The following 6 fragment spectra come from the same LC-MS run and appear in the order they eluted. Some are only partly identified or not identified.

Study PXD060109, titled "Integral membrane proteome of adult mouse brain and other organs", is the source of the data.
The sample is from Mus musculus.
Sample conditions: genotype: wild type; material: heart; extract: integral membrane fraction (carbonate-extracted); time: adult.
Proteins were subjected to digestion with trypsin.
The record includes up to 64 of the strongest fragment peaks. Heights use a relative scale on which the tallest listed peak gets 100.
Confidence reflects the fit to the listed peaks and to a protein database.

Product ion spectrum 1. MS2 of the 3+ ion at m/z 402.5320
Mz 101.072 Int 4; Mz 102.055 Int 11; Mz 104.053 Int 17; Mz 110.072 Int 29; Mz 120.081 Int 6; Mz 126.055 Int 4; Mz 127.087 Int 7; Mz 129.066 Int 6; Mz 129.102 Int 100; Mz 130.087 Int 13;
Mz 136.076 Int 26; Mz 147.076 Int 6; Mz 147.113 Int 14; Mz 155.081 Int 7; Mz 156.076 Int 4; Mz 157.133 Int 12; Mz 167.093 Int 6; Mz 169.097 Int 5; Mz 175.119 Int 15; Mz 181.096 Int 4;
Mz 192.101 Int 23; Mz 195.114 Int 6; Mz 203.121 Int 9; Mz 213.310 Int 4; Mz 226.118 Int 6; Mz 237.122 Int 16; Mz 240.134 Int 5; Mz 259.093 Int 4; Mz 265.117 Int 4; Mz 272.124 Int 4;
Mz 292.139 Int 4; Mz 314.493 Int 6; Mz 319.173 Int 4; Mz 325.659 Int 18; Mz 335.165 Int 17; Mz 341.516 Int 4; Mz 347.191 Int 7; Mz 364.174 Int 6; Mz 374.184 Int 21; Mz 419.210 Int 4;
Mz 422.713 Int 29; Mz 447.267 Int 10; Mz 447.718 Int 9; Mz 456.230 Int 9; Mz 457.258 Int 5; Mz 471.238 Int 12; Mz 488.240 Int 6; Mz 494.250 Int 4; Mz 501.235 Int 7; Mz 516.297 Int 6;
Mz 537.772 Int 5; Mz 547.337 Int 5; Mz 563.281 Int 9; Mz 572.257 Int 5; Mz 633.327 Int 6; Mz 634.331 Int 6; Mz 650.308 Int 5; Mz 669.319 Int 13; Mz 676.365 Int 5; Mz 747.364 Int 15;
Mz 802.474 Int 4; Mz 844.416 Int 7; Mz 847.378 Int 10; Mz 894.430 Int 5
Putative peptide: YTPPPH[Carbamidomethyl]HSGR
Confidence: 75%
Labelled peaks: immonium H 110.072, immonium Y 136.076, y1 175.119, a2 237.122, b2 265.117, y8³⁺ 314.493, y3 319.173, y5²⁺ 325.659, y6²⁺ 374.184, y7²⁺ 422.713, y4 456.230, y8²⁺ 471.238, y5 650.308, y6 747.364, y7 844.416

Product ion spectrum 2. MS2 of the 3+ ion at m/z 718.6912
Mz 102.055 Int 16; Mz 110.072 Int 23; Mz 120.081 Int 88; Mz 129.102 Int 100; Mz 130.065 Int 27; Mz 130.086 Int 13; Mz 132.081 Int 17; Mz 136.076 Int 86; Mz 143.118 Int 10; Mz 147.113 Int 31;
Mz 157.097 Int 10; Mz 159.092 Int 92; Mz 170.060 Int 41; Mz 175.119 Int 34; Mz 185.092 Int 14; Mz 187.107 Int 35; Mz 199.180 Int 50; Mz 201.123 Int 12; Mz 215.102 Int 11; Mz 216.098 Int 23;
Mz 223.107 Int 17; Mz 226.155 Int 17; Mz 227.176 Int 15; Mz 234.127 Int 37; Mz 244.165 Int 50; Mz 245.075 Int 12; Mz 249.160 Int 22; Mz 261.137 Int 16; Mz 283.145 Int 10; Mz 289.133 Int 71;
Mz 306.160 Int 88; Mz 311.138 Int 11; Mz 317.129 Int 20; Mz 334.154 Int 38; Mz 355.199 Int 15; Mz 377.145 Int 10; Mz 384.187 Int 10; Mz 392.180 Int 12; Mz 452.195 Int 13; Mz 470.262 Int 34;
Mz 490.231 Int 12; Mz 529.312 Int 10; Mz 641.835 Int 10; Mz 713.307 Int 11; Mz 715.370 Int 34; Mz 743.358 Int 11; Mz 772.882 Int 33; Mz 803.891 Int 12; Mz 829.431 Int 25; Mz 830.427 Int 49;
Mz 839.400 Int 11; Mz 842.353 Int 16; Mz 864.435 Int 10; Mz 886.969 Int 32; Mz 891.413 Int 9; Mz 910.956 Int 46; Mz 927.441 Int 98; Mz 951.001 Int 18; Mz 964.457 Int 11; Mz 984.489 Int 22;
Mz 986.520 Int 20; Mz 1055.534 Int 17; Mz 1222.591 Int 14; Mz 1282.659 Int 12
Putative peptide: WFYIDFGGLKPSGSEPT[Formyl]PK
Confidence: 85%
Intensity explained: 60%
Labelled peaks: immonium E 102.055, immonium F 120.081, y1-H2O 129.102, y1-NH3 130.086, immonium Y 136.076, y1 147.113, internal PS-CO 157.097, immonium W 159.092, internal PS 185.092, y3²⁺ 187.107, y2-H2O 226.155, y2 244.165, internal FY-CO 283.145, a2 306.160, internal FY 311.138, b2 334.154, y3-H2O 355.199, internal DFGG 377.145, internal YID 392.180, y4 470.262, y13²⁺ 641.835, y14²⁺ 715.370, y7 743.358, y15²⁺ 772.882, y16²⁺ 829.431, y17²⁺ 910.956, y9 927.441, y18²⁺ 984.489, y10 1055.534, y13 1282.659

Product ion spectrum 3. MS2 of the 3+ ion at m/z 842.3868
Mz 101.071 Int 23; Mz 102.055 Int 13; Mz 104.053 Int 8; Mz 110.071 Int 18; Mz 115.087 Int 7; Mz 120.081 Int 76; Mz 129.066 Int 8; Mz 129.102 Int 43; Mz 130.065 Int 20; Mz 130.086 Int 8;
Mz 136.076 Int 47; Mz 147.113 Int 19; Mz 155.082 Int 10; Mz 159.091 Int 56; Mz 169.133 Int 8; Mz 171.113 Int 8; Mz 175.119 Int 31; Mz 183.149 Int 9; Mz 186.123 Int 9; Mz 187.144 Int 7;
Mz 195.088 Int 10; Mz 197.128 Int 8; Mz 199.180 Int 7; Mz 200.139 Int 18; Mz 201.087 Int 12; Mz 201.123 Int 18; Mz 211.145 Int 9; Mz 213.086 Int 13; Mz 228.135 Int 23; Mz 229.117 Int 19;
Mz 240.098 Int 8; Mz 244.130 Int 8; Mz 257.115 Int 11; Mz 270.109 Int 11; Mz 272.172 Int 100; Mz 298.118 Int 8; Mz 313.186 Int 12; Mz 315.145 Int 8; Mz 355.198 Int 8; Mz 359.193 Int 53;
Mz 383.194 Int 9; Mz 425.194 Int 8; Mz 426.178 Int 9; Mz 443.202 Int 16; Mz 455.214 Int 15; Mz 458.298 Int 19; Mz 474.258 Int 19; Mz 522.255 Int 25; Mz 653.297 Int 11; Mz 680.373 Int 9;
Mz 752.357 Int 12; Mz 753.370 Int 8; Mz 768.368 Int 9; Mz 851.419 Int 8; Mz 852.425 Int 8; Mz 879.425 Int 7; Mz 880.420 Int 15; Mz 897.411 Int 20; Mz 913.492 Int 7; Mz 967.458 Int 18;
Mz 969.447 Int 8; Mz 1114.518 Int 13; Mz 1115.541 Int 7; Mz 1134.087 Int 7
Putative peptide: QWQPDIEWAEQFSGAVMYPS[Formyl]K
Confidence: 90%
Intensity explained: 59%
Labelled peaks: a1 101.071, immonium E 102.055, immonium M 104.053, immonium F 120.081, internal GA 129.066, y1-H2O 129.102, y1-NH3 130.086, immonium Y 136.076, y1 147.113, immonium W 159.091, internal AV 171.113, internal AE 201.087, internal DI-CO 201.123, internal PD 213.086, internal GAV 228.135, internal DI 229.117, y2-H2O 244.130, b2-NH3 298.118, b2 315.145, y3 359.193, b3-H2O 425.194, b3-NH3 426.178, b3 443.202, internal PDIE 455.214, y4 522.255, y5 653.297, y6 752.357, b6 768.368, y8 880.420, b7 897.411, y9 967.458, y10 1114.518

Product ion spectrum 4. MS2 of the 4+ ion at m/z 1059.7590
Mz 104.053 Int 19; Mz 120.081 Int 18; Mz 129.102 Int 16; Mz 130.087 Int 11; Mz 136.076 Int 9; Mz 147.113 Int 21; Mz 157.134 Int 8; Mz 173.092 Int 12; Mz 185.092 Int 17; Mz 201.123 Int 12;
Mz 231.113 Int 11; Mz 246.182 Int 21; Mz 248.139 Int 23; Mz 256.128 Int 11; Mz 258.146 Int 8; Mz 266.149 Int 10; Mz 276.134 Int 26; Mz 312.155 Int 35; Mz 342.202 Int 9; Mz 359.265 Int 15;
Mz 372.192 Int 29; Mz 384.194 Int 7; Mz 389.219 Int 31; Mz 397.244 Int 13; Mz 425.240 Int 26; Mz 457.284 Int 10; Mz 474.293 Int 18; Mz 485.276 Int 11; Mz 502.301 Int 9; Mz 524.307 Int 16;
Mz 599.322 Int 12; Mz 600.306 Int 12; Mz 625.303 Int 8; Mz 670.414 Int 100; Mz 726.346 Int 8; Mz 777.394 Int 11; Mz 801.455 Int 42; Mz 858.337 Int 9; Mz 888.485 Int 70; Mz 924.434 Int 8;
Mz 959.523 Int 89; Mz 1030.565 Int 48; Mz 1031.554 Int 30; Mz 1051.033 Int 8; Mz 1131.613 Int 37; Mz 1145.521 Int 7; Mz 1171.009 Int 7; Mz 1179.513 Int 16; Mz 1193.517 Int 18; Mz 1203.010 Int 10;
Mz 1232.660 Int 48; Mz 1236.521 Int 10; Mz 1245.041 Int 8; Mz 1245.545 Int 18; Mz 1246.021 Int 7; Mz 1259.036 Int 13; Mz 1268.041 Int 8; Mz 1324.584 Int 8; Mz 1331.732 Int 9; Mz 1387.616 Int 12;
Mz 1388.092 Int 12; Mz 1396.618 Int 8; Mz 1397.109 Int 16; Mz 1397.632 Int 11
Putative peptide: QFLLDSGYFSDNILC[Carbamidomethyl]HFC[Carbamidomethyl]AS[Formyl]MISGLVTTAASMPVDIVK
Confidence: 50%
Alternative assignments: QFLLDSGYFS[Formyl]DNILC[Carbamidomethyl]HFC[Carbamidomethyl]ASMISGLVTTAASMPVDIVK (15%); QFLLDS[Formyl]GYFSDNILC[Carbamidomethyl]HFC[Carbamidomethyl]ASMISGLVTTAASMPVDIVK (5%); QFLLDSGYFSDNILC[Carbamidomethyl]HFC[Carbamidomethyl]ASMIS[Formyl]GLVTTAASMPVDIVK (5%)
Labelled peaks for the first candidate: immonium M 104.053, immonium F 120.081, y1-H2O 129.102, y1-NH3 130.087, immonium Y 136.076, y1 147.113, internal TA 173.092, internal IS 201.123, y2 246.182, a2 248.139, internal ISG 258.146, b2 276.134, internal PVD 312.155, internal LLD 342.202, y3 359.265, b3-NH3 372.192, b3 389.219, internal PVDI 425.240, y4 474.293, b4-NH3 485.276, b4 502.301, internal PVDIV 524.307, b5-H2O 599.322, b5-NH3 600.306, y6 670.414, y7 801.455, y8 888.485, y9 959.523, y10 1030.565, y11 1131.613, b20-H2O²⁺ 1193.517, y12 1232.660, b21-H2O²⁺ 1259.036, b21²⁺ 1268.041, b22²⁺ 1324.584, y13 1331.732, b12 1387.616, b24-NH3²⁺ 1388.092, b24²⁺ 1396.618, b24²⁺ 13C 1397.109

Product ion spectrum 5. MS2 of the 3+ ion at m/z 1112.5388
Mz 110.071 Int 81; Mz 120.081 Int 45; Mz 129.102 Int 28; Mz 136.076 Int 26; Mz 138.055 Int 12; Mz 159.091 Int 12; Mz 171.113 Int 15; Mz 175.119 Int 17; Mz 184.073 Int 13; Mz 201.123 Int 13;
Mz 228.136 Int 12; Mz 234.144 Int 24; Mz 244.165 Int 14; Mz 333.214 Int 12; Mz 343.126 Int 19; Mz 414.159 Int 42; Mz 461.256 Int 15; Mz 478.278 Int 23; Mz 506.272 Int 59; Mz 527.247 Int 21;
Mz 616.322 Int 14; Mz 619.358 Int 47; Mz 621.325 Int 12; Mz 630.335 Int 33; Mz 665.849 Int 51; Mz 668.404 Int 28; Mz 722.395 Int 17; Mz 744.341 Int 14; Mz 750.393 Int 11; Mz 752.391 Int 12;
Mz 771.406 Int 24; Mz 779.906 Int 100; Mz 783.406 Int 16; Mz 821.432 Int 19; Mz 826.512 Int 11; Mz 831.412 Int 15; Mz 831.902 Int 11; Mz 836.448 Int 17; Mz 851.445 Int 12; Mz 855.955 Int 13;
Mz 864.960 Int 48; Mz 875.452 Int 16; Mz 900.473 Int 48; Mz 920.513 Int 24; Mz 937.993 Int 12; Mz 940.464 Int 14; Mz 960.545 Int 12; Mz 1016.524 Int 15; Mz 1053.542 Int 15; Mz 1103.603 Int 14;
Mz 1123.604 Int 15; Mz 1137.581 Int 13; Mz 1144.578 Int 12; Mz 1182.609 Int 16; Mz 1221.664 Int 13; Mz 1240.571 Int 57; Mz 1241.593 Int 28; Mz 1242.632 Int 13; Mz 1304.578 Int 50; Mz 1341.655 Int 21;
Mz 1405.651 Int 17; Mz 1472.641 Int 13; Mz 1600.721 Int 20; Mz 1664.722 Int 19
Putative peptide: [Formyl]-ILNHIMAVTTHALDIGAMTPFFWM[Oxidation]FEER
Confidence: 75%
Labelled peaks: immonium H 110.071, immonium F 120.081, immonium W 159.091, internal AV 171.113, y1 175.119, internal VT 201.123, internal LN 228.136, a4 478.278, b4 506.272, b5 619.358, b11-H2O²⁺ 621.325, b11²⁺ 630.335, b12²⁺ 665.849, b13²⁺ 722.395, b6 750.393, b14²⁺ 779.906, b7 821.432, b15²⁺ 836.448, b16-H2O²⁺ 855.955, b16²⁺ 864.960, b17²⁺ 900.473, b8 920.513, b19²⁺ 1016.524, b11-NH3 1242.632, y9 1304.578, y13-CH4SO 1600.721, y13 1664.722

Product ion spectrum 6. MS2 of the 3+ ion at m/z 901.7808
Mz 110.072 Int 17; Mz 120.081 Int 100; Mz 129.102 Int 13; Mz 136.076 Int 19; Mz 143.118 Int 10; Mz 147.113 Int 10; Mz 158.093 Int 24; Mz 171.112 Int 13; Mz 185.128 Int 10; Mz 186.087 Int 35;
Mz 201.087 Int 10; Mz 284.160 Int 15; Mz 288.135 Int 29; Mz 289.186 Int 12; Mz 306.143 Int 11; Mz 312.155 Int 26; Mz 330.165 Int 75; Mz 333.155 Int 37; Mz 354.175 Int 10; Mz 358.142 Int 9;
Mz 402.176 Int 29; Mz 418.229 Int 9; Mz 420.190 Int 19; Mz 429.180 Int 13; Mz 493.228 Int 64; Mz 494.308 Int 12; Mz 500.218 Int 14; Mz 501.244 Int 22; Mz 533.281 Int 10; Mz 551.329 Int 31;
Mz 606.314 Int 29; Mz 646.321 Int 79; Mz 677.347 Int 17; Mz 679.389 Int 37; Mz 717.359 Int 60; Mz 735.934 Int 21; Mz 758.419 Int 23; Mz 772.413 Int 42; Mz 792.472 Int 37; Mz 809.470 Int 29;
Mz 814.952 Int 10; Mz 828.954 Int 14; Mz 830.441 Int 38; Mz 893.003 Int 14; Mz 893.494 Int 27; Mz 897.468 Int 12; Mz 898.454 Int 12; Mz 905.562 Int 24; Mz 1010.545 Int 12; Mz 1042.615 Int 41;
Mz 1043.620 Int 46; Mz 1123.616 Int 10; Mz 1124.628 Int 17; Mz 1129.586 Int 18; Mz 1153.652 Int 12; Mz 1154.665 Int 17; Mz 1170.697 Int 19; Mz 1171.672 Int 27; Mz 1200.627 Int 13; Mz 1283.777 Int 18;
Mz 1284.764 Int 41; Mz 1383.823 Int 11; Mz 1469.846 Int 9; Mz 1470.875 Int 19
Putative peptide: [Formyl]-TSLYLASSASAEFFADIALAPMEAAK
Confidence: 30%
Labelled peaks: immonium F 120.081, y1-H2O 129.102, immonium Y 136.076, y1 147.113, y3 289.186, b3-H2O 312.155, b3 330.165, internal PME 358.142, y4 418.229, internal APME 429.180, b4 493.228, internal PMEAA 500.218, b5 606.314, y6 646.321, b6 677.347, y7 717.359, y8 830.441, y11 1129.586, y12 1200.627